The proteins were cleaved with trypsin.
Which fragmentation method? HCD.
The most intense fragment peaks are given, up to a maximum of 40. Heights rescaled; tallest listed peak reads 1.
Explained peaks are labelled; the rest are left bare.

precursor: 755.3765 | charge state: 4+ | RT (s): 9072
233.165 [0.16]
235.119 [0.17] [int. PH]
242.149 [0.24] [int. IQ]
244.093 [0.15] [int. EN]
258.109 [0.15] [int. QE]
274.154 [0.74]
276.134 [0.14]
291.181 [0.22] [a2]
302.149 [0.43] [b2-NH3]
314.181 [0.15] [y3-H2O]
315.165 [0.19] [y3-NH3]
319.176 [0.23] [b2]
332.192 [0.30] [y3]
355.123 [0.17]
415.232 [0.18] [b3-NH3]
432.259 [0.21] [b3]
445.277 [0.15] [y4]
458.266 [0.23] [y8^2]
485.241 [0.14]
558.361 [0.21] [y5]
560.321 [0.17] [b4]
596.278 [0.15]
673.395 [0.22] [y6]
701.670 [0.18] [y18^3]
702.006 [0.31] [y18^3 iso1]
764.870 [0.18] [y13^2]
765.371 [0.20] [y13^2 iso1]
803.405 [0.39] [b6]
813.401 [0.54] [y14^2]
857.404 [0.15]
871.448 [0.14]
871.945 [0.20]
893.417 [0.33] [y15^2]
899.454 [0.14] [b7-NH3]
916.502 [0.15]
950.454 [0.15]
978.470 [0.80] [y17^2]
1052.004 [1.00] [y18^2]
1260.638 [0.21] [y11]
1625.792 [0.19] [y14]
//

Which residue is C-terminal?
That is lysine (K).

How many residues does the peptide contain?
It contains 25 residues.

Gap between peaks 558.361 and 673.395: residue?
The difference is 115.034, which corresponds to aspartate (D), residue mass 115.027.

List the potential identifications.
[+43.0058]-KFIQENIFGIC[+57.0215]PHMTEDNKDLIQGK
Estimated probability: 0.99